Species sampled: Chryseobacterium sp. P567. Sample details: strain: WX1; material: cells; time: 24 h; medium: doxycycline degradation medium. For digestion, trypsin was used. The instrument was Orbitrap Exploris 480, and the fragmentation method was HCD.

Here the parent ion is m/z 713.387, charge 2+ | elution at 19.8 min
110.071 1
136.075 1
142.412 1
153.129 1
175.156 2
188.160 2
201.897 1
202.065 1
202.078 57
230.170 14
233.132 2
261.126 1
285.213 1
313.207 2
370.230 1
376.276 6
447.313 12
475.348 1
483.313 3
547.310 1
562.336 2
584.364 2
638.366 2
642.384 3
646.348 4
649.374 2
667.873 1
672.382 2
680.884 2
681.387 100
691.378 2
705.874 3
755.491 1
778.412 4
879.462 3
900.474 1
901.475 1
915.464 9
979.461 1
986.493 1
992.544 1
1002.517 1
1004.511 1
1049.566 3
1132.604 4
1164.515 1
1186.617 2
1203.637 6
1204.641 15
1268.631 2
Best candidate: (+229.16)-M(+15.99)GLTSEDAK(+229.16)
Estimated confidence: 90%
Could also be: none
Chemical formula: C54[13C]8H106N12[15N]2O21S; Bond coverage: 8 of 8; Neutral mass: 1424.759 Da
Marked peaks: 681.387: precursor-CH4SO^2+; 230.170: tag ion; 447.313: y2; 915.464: b7-CH4SO; 376.276: y1; 778.412: y5; 483.313: b3-CH4SO; 1049.566: y8; 879.462: y6; 562.336: y3; 691.378: y4; 584.364: b4-CH4SO; 992.544: y7; 370.230: b2-CH4SO; 979.461: b7; 547.310: b3; 986.493: b8-CH4SO